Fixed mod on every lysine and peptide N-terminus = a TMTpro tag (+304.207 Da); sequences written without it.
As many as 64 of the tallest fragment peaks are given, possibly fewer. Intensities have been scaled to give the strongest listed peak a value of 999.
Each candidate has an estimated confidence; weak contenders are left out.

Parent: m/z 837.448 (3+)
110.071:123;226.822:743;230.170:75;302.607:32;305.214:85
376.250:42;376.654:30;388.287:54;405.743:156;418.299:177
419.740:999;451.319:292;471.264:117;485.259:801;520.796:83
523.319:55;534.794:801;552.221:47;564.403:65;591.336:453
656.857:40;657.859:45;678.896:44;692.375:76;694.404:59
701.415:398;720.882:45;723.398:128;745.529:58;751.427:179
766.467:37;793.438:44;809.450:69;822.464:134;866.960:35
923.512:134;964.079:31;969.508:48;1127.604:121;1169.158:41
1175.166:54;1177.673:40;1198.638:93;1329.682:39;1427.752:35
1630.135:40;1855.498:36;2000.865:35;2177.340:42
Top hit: IPADHMVLMAGFTAGNEK
P(correct): 0.99
Monoisotopic mass: 2509.3318 Da
Intensity explained: 69%
Bonds covered: 14 of 17
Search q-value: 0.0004
Measured neutral mass: 2509.322 Da
Interpreted peaks:
110.071:123 "imm(H)";226.822:743 "unassigned";230.170:75 "unassigned";302.607:32 "unassigned";305.214:85 "whole tag"
376.250:42 "unassigned";376.654:30 "unassigned";388.287:54 "unassigned";405.743:156 "unassigned";418.299:177 "b(1)"
419.740:999 "b(5)(2+)";451.319:292 "y(1)";471.264:117 "unassigned";485.259:801 "b(6)(2+)";520.796:83 "unassigned"
523.319:55 "unassigned";534.794:801 "b(7)(2+)";552.221:47 "int PADHM";564.403:65 "unassigned";591.336:453 "b(8)(2+)"
656.857:40 "b(9)(2+)";657.859:45 "unassigned";678.896:44 "unassigned";692.375:76 "b(10)(2+)";694.404:59 "y(3)"
701.415:398 "b(4)";720.882:45 "b(11)(2+)";723.398:128 "unassigned";745.529:58 "unassigned";751.427:179 "y(4)"
766.467:37 "unassigned";793.438:44 "unassigned";809.450:69 "unassigned";822.464:134 "y(5)";866.960:35 "unassigned"
923.512:134 "y(6)";964.079:31 "unassigned";969.508:48 "b(6)";1127.604:121 "y(8)";1169.158:41 "unassigned"
1175.166:54 "unassigned";1177.673:40 "unassigned";1198.638:93 "y(9)";1329.682:39 "y(10)";1427.752:35 "unassigned"
1630.135:40 "unassigned";1855.498:36 "unassigned";2000.865:35 "unassigned";2177.340:42 "unassigned"

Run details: Digestion enzyme: trypsin. These spectra were measured on Orbitrap Fusion Lumos.